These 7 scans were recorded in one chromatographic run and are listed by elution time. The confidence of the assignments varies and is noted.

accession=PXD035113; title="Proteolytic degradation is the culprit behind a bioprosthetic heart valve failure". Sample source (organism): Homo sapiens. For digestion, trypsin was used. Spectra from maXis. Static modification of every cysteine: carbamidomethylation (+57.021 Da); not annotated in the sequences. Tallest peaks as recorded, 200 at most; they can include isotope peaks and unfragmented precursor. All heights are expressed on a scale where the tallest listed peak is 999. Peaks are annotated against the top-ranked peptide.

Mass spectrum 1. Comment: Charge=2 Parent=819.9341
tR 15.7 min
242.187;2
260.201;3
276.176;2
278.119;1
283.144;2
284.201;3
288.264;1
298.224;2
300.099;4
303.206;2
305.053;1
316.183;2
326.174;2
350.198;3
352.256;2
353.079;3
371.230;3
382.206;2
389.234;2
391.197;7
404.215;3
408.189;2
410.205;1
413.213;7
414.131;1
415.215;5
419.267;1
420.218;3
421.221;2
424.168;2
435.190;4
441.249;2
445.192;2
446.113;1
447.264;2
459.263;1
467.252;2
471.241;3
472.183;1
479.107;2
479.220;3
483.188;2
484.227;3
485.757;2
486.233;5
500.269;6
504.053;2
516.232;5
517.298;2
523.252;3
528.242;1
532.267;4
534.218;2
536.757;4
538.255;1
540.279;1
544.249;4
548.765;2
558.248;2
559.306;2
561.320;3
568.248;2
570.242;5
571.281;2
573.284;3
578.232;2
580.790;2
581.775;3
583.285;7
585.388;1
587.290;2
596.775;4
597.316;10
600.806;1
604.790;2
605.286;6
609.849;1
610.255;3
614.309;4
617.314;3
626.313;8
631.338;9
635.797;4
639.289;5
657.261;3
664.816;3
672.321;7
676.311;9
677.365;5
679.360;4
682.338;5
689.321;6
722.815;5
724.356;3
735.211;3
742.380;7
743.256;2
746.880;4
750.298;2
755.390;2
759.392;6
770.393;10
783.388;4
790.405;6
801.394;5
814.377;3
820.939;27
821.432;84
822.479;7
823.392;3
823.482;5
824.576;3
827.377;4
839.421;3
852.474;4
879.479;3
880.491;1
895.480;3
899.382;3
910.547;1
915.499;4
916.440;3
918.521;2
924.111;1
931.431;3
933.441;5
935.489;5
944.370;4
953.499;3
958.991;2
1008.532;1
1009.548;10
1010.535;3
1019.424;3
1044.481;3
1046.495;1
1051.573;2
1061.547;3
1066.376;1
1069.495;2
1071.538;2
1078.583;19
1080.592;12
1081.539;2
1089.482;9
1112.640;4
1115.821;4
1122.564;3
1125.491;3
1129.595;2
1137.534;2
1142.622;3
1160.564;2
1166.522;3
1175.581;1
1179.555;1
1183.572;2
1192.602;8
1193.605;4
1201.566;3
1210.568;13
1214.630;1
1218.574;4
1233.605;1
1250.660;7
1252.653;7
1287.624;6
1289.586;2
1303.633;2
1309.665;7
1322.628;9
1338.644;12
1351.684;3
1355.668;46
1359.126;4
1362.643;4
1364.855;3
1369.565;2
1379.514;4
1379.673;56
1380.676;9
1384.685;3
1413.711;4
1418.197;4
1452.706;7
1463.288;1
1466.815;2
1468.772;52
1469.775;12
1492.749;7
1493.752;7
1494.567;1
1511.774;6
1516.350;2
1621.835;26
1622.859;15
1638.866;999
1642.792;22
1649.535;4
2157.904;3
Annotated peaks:
- 260.201: y2 +LK
- 389.234: y3 +E
- 517.298: y4 +Q
- 631.338: y5 +N
- 759.392: y6 +Q
- 915.499: y7 +R
- 1078.583: y8 +Y
- 1192.602: y9 +N
- 1355.668: y10 +Y
- 1468.772: y11 +L
- 284.201: b3 +AVL
- 447.264: b4 +Y
- 724.356: b6 +NY
- 1008.532: b8 +RQ
- 1122.564: b9 +N
- 1379.673: b11 +QE
- 1492.749: b12 +L
- 746.880: b12 2+
- 242.187: y2-H2O
- 371.230: y3-H2O
- 500.269: y4-NH3
- 614.309: y5-NH3
- 742.380: y6-NH3
- 1061.547: y8-NH3
- 1175.581: y9-NH3
- 1338.644: y10-NH3
- 1233.605: b10-NH3
- 617.314: b10-NH3 2+
- 1362.643: b11-NH3
- 419.267: a4
- 1351.684: a11
- 1638.866: prec
- 1193.605: y9 isotope
- 1380.676: b11 isotope
- 1469.775: y11 isotope
- 1493.752: b12 isotope
Interpretation: AVLYNYRQNQELK
Reliability: high, 90%
Modifications: none; Chemical formula: C73H115N21O22; Calculated monoisotopic mass: 1637.8526 Da; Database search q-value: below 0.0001

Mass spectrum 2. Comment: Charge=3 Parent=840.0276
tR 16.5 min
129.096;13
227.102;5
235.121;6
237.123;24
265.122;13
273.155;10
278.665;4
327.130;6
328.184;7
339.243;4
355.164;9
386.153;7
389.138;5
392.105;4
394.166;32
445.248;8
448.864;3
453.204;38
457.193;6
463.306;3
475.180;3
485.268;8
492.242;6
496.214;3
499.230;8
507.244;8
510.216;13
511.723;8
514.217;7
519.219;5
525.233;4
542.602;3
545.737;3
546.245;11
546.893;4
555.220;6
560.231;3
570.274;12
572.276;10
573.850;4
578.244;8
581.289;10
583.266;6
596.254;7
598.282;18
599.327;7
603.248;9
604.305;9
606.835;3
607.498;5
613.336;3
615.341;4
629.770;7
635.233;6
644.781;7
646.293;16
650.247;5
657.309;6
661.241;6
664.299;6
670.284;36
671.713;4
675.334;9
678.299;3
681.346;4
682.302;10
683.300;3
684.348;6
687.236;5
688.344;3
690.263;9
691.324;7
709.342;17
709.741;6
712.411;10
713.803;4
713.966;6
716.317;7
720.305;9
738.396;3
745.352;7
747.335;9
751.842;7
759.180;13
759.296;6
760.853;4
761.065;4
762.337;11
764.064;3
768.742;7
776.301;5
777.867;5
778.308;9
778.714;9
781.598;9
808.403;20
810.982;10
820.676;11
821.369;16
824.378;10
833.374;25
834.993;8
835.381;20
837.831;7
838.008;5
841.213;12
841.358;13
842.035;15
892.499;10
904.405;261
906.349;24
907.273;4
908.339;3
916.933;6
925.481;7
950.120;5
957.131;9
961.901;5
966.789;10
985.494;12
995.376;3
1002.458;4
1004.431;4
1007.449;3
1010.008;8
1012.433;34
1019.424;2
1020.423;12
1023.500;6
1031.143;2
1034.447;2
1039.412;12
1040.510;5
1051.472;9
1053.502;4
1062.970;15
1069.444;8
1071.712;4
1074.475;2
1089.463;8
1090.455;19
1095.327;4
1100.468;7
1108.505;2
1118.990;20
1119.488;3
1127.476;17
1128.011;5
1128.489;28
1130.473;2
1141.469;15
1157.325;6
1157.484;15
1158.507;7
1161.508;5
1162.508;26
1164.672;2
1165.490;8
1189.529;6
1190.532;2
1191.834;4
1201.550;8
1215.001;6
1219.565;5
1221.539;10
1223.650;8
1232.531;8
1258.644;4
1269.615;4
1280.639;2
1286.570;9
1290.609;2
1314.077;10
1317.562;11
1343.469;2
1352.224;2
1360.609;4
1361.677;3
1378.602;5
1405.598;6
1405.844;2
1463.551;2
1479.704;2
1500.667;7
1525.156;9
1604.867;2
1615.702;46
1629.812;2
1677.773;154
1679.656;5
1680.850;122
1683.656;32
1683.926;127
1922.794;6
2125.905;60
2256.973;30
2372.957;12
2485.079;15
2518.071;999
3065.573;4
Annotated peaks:
- 670.284: y5
- 904.405: y7 +PH
- 1019.424: y8 +D
- 510.216: y8 2+
- 1090.455: y9 +A
- 545.737: y9 2+
- 1161.508: y10 +A
- 1232.531: y11 +A
- 1922.794: y16
- 961.901: y16 2+
- 1012.433: y17 2+ +T
- 1062.970: y18 2+ +T
- 1127.476: y19 2+ +E
- 265.122: b2 +TY
- 394.166: b3 +E
- 596.254: b5 +TT
- 709.342: b6 +L
- 1069.444: b18 2+
- 327.130: y5-NH3 2+
- 1118.990: y19-NH3 2+
- 578.244: b5-H2O
- 691.324: b6-H2O
- 1108.505: b9-H2O
- 237.123: a2
- 681.346: a6
- 2518.071: prec
- 1119.488: y19-NH3 2+ isotope
Interpretation: TYETTLEKCCAAADPHECYAK
Reliability: high, 90%
Modifications: only the fixed ones; Chemical formula: C105H160N28O38S3; Calculated monoisotopic mass: 2517.0610 Da; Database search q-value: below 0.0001

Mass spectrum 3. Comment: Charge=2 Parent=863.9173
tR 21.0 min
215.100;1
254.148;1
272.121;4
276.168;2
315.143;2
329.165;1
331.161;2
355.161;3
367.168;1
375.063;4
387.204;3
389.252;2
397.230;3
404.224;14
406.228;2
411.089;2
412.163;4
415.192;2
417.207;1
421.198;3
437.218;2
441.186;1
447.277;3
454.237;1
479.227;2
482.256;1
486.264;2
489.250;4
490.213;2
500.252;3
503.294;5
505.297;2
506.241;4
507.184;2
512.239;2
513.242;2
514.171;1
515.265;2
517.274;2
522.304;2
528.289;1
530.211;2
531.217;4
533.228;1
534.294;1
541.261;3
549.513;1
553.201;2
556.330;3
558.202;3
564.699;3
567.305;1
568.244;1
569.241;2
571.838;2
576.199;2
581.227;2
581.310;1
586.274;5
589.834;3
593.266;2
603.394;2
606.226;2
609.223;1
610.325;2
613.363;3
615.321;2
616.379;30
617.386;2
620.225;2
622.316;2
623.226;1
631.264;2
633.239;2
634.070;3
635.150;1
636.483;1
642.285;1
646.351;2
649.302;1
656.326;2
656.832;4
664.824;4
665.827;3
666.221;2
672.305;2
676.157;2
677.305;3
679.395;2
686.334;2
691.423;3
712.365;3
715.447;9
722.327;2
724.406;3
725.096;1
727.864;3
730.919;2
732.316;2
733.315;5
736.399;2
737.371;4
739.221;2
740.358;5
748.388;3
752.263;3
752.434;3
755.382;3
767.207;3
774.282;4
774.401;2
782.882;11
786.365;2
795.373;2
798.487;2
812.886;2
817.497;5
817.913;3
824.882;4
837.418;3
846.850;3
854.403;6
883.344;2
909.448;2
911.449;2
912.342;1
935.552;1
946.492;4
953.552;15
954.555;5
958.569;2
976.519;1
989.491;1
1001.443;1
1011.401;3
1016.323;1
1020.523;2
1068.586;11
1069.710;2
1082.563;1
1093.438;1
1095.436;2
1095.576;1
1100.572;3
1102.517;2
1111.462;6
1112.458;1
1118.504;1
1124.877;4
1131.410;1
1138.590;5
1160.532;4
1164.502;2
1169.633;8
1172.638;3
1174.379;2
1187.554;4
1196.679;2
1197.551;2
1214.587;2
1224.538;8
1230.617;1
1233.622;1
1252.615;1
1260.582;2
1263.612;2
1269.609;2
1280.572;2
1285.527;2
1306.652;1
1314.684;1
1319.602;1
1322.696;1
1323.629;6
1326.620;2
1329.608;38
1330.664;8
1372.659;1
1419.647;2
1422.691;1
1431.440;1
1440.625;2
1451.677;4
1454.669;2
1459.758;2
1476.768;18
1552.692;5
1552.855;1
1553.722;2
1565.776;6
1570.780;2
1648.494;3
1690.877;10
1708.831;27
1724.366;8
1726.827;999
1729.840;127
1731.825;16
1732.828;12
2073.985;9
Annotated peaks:
- 276.168: y2 +TR
- 404.224: y3 +Q
- 503.294: y4 +V
- 616.379: y5 +L
- 715.447: y6 +V
- 953.552: y8 +HT
- 1068.586: y9 +D
- 1169.633: y10 +T
- 558.202: b4
- 774.282: b6 +TD
- 1111.462: b9 +HTV
- 1224.538: b10 +L
- 1323.629: b11 +V
- 1451.677: b12 +Q
- 1552.692: b13 +T
- 387.204: y3-NH3
- 486.264: y4-NH3
- 798.487: y7-H2O
- 935.552: y8-H2O
- 656.326: y11-H2O 2+
- 656.832: y11-NH3 2+
- 1093.438: b9-H2O
- 1726.827: prec
- 617.386: y5 isotope
- 954.555: y8 isotope
- 1112.458: b9 isotope
Interpretation: YSFCTDHTVLVQTR
Reliability: high, 90%
Modifications: only the fixed ones; Chemical formula: C75H115N21O24S; Calculated monoisotopic mass: 1725.8145 Da; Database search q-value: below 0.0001

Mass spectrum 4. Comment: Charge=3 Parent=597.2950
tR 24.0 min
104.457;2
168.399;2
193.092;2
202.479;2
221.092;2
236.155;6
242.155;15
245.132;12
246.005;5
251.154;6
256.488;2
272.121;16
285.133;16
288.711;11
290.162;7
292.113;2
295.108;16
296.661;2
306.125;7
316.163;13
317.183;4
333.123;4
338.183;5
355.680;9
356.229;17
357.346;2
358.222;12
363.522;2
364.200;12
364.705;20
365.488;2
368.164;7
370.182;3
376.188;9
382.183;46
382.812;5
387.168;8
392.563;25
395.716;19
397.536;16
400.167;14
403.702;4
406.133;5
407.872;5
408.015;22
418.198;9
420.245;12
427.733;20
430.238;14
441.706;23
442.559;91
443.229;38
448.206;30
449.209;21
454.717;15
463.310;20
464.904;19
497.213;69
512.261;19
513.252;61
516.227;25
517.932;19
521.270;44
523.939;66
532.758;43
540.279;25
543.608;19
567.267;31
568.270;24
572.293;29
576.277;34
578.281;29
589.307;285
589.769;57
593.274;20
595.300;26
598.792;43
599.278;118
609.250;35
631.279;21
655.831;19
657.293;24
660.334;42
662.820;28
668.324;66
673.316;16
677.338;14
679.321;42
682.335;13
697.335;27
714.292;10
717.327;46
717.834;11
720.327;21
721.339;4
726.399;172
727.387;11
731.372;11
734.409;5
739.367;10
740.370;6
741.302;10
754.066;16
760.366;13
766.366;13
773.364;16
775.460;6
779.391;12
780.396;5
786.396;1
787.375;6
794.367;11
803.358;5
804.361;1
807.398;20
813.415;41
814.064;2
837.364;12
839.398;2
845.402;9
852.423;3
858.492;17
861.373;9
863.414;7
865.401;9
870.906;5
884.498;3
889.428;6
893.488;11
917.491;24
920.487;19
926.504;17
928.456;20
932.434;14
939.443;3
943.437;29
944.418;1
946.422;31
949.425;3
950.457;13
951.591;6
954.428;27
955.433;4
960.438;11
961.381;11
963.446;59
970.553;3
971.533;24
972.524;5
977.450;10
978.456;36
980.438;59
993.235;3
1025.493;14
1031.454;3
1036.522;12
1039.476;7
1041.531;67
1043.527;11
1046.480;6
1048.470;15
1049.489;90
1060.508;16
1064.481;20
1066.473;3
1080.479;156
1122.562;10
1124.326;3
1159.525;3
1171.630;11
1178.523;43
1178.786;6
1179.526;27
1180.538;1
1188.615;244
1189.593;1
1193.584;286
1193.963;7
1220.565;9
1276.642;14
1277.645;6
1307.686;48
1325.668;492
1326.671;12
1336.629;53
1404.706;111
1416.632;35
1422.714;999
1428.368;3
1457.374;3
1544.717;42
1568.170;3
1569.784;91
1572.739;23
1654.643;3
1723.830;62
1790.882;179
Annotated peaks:
- 368.164: y6 2+
- 977.450: y8 +IE
- 1064.481: y9 +S
- 1276.642: y11 +LV
- 1404.706: y12 +Q
- 731.372: y13 2+ +G
- 726.399: b7
- 813.415: b8 +S
- 926.504: b9 +I
- 960.438: y8-NH3
- 1046.480: y9-H2O
- 497.213: b5-NH3
- 1277.645: y11 isotope
Interpretation: RDGGQLVSIESEDEQK
Reliability: moderate, 75%

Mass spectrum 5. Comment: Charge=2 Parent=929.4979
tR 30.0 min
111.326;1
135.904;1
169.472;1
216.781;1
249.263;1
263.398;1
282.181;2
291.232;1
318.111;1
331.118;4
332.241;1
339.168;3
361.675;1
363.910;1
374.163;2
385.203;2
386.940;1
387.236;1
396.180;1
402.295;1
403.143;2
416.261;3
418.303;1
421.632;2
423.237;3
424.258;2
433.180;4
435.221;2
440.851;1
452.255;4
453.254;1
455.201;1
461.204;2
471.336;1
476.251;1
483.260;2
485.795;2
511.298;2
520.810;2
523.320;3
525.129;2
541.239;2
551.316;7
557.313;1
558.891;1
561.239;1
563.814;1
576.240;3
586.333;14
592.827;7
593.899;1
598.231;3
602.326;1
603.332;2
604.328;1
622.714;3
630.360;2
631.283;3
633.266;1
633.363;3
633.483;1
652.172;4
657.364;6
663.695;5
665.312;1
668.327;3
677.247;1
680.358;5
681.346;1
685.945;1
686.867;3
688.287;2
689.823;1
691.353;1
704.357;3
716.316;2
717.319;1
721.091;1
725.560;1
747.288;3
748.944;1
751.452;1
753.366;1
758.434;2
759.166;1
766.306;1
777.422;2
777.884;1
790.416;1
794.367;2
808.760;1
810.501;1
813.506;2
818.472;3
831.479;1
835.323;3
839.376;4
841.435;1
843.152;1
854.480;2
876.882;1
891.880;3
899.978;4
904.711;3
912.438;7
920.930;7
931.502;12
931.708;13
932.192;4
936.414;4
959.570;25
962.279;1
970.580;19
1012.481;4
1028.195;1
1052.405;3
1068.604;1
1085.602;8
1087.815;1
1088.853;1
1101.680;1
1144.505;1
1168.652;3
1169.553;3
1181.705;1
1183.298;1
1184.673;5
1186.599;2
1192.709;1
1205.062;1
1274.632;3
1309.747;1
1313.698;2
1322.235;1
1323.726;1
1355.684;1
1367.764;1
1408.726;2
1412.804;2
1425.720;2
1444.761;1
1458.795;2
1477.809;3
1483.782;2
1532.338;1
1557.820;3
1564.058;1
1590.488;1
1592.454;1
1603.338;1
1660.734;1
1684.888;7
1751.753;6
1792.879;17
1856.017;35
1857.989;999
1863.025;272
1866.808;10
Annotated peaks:
- 416.261: y3 +LQR
- 602.326: y5 +GE
- 758.434: y6 +R
- 970.580: y8 +VL
- 485.795: y8 2+
- 1085.602: y9 +D
- 686.867: y12 2+ +ATD
- 557.313: b5
- 1313.698: b12
- 854.480: y7-NH3
- 1355.684: y12-NH3
- 1425.720: b13-NH3
- 1857.989: prec
Interpretation: MLLQATDDVLRGELQR
Reliability: low, 60%

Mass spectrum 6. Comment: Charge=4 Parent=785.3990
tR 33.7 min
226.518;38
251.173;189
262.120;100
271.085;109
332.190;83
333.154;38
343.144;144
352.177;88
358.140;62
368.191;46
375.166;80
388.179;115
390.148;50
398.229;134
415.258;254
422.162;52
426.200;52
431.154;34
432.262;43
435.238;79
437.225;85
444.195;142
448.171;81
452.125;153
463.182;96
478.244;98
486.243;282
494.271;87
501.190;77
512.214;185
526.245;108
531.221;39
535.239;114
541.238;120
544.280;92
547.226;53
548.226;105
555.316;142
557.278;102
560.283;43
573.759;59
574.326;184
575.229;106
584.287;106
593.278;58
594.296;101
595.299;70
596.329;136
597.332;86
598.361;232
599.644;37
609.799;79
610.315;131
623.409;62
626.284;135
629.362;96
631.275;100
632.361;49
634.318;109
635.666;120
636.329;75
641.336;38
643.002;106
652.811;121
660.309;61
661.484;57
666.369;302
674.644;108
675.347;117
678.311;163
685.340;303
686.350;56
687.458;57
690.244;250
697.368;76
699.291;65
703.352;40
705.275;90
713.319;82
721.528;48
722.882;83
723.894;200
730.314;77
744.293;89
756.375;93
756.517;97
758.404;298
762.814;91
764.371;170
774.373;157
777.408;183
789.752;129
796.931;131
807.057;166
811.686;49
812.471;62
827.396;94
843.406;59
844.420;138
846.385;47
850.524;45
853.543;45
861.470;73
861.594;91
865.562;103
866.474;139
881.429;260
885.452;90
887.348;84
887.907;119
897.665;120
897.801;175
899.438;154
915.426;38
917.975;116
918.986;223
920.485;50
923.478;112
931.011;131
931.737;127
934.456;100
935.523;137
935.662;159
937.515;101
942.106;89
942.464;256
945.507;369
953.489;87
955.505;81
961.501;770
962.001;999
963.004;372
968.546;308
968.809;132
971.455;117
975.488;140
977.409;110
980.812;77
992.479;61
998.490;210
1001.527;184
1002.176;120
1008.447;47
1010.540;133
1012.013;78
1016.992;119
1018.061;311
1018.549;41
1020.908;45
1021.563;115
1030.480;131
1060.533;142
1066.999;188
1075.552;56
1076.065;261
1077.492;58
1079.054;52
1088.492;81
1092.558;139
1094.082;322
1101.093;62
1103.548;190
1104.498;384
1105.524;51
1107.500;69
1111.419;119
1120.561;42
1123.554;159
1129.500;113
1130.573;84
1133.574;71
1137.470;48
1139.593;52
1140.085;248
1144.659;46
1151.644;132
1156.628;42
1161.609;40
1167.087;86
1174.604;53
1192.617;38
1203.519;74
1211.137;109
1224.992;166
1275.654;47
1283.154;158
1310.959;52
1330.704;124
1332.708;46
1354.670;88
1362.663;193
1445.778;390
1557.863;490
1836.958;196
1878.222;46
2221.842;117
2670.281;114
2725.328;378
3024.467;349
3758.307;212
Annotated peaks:
- 1144.659: y10
- 1330.704: y11 +W
- 722.882: y12 2+ +N
- 1557.863: y13 +L
- 917.975: y15 2+ +NY
- 961.501: y16 2+ +S
- 641.336: y16 3+
- 1018.061: y17 2+ +I
- 1075.552: y18 2+ +D
- 1139.593: y19 2+ +Q
- 1362.663: y23 2+
- 942.464: y24 3+ +T
- 415.258: b4
- 703.352: b6 +CQ
- 774.373: b7 +A
- 1104.498: b10 +SQD
- 1130.573: y19-H2O 2+
- 1174.604: y20-NH3 2+
- 557.278: b5-H2O
- 685.340: b6-H2O
- 756.375: b7-H2O
- 843.406: b8-H2O
- 971.455: b9-H2O
- 675.347: a6
- 962.001: y16 2+ isotope
Interpretation: VTITCQASQDISNYLNWYQQKPGKAPK
Reliability: high, 90%
Modifications: only the fixed ones; Chemical formula: C139H216N38O43S; Calculated monoisotopic mass: 3137.5604 Da; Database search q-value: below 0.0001

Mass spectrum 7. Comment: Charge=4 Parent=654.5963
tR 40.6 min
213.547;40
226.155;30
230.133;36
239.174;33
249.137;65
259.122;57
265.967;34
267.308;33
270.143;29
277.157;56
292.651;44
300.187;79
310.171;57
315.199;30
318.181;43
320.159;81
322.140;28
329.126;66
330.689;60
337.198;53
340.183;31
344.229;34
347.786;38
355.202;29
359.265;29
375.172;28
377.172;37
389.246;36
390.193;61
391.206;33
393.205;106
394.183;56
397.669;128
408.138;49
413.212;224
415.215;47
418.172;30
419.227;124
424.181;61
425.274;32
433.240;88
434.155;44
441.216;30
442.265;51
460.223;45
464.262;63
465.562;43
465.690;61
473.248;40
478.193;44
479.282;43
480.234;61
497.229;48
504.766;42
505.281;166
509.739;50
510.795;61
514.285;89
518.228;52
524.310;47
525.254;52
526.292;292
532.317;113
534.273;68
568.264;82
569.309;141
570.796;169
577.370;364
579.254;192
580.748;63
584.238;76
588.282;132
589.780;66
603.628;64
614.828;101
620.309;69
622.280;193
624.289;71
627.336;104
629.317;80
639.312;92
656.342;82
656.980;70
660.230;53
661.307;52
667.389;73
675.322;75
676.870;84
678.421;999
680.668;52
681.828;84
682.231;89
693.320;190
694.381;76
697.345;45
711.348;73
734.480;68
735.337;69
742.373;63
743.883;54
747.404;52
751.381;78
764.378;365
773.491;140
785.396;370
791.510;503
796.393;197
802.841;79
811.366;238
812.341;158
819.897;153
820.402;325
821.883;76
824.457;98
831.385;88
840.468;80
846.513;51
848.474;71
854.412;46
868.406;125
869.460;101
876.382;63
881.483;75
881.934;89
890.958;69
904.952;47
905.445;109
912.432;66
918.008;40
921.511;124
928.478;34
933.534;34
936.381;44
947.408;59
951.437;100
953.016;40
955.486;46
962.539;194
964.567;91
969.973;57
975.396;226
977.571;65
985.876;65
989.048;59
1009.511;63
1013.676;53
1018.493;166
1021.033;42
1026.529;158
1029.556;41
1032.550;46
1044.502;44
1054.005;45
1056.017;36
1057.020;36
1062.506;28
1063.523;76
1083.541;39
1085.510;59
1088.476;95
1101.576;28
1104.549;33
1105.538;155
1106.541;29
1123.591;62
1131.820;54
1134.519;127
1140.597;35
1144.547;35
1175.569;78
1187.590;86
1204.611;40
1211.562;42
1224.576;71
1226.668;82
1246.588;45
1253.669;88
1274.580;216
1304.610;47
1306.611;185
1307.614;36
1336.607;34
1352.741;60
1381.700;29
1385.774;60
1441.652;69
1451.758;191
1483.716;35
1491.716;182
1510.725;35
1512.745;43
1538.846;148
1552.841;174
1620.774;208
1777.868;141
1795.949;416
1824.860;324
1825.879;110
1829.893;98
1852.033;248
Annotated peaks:
- 359.265: y3 +VLK
- 577.370: y5 +AF
- 678.421: y6 +T
- 791.510: y7 +L
- 977.571: y8 +W
- 1552.841: y14
- 1852.033: y16 +WL
- 622.280: b6
- 693.320: b7 +A
- 1063.523: b10 +AWL
- 819.897: b16 2+
- 1824.860: b17 +W
- 773.491: y7-H2O
- 824.457: y15-H2O 2+
- 918.008: y16-NH3 2+
- 953.016: y17-H2O 2+
- 989.048: y18-NH3 2+
- 441.216: b5-H2O
- 675.322: b7-H2O
- 1620.774: b16-H2O
- 318.181: AFV internal
- 320.159: TAF internal
- 322.140: SYA internal
- 419.227: TAFV internal
Interpretation: KADGSYAAWLSRGSSTWLTAFVLK
Reliability: high, 90%
Modifications: none; Chemical formula: C121H183N31O34; Calculated monoisotopic mass: 2614.3544 Da; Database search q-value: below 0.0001